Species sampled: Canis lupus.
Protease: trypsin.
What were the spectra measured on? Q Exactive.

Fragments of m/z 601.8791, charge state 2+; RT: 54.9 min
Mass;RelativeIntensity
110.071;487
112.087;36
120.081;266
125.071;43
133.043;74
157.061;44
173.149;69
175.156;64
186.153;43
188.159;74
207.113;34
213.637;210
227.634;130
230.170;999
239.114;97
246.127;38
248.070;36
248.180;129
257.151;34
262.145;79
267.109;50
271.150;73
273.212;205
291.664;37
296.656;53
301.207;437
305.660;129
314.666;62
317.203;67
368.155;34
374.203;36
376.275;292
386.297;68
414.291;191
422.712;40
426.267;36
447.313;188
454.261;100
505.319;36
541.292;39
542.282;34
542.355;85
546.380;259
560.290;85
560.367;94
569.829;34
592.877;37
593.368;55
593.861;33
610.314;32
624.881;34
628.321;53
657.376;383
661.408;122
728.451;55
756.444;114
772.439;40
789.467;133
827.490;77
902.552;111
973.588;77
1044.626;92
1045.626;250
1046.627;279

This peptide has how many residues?
Length: 7 residues.

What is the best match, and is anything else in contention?
[TMT6plex]-AIQDVAK[TMT6plex] - 0.99

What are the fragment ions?
230.170 → whole tag
273.212 → a(1)
301.207 → b(1)
376.275 → y(1)
386.297 → a(2)
414.291 → b(2)
447.313 → y(2)
542.355 → b(3)
546.380 → y(3)
592.877 → p-H2O^2
593.368 → p-NH3^2
657.376 → b(4)
661.408 → y(4)
728.451 → a(5)
756.444 → b(5)
772.439 → y(5)-NH3
789.467 → y(5)
827.490 → b(6)
902.552 → y(6)

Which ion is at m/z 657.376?
The annotation at m/z 657.376 is b(4), which stands for the first 4 residues (AIQD), charge 1+.

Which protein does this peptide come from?
C-type lectin domain-containing protein (LOC119868926, A0A8C0M782), residues 202 to 208 (other genes whose proteins hold it: 1).

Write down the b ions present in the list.
b1, b2, b3, b4, b5 and b6.

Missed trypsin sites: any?
Zero.